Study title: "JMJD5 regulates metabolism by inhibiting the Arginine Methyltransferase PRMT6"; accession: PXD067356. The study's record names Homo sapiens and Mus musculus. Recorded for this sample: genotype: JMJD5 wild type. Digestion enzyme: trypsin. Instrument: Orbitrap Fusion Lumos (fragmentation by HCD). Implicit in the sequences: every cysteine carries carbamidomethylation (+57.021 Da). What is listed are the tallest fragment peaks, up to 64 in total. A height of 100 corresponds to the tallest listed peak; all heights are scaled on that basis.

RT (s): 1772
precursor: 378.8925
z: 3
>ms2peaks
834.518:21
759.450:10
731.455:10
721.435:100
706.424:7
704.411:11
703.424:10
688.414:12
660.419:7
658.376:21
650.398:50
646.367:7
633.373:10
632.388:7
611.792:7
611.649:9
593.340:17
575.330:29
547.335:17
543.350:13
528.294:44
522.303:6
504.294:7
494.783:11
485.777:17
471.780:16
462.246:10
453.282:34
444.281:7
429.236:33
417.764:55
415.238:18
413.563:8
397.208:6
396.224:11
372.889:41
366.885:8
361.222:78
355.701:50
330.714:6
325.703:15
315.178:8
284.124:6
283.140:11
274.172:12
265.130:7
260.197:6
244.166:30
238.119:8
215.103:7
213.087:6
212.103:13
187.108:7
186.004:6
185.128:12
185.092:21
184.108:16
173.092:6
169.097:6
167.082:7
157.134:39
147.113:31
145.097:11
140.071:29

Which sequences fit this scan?
QTALASRFLK (confident, 99%)

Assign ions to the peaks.
y1 +K	147.113
y2 +L	260.197
y5 +SRF	650.398
y5^2	325.703
y6 +A	721.435
y6^2	361.222
y7 +L	834.518
y7^2	417.764
y8^2 +A	453.282
b9^2	494.783
y5-18	632.388
y5-17	633.373
y6-18	703.424
y6-17	704.411
y8-18^2	444.281
b2-18	212.103
b2-17	213.087
b3-18	283.140
b3-17	284.124
b4-18	396.224
b4-17	397.208
b7-18^2	355.701
b8-18^2	429.236
b9-18^2	485.777
p-18^3	372.889
int TA-28	145.097
int AL-28	157.134
int TA	173.092
int AL	185.128
int ASR	315.178
int ASRF	462.246
int SRFL	504.294

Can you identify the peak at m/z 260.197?
The annotation at m/z 260.197 is y2, which stands for the last 2 residues (LK), charge 1+.

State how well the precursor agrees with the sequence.
Compared with the calculated m/z (378.8925), the error amounts to 0.0 ppm.